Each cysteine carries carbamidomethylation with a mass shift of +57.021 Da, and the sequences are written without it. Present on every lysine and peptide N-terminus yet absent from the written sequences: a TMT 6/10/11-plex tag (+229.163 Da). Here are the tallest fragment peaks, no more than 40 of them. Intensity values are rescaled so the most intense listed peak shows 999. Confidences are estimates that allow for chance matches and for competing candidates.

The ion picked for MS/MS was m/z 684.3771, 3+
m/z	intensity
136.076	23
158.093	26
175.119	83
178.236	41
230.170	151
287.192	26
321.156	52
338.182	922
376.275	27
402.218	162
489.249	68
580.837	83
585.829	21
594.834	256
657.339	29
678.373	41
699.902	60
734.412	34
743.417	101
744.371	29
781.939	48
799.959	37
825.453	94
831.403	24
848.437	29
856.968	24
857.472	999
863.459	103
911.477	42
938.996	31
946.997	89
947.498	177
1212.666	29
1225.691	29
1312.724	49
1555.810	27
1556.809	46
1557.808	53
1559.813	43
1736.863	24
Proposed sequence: GDSPASSKPISIDYR, near certain, 99%
Modified residues: only the fixed ones; Theoretical neutral mass: 2050.1101 Da; Mass error: -0.3 ppm; Share of listed intensity explained: 81%; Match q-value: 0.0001; Protein match: Fibronectin (FN1, A0ABI7ZUC0); Taxon: Felis catus; Precursor neutral mass: 2050.109 Da; Residues the ladder does not order: P4-A5, P9-I10
What each peak is: Y immonium = 136.076; y_1-NH3 = 158.093; y_1 = 175.119; tag ion = 230.170; b_1 = 287.192; y_2-NH3 = 321.156; y_2 = 338.182; b_2 = 402.218; b_3 = 489.249; b_8-H2O²⁺ = 585.829; b_8²⁺ = 594.834; b_5 = 657.339; precursor-H2O³⁺ = 678.373; b_10²⁺ = 699.902; b_11-H2O²⁺ = 734.412; b_11²⁺ = 743.417; b_6 = 744.371; y_12²⁺ = 781.939; b_12²⁺ = 799.959; y_13²⁺ = 825.453; b_7 = 831.403; b_13²⁺ = 857.472; y_7 = 863.459; b_14²⁺ = 938.996

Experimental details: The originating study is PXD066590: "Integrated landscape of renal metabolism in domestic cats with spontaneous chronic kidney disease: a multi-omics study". organism=Felis catus. The sample: material: kidney medulla. Digestion enzyme: trypsin. The mass spectrometer used for acquisition was Orbitrap Fusion Lumos.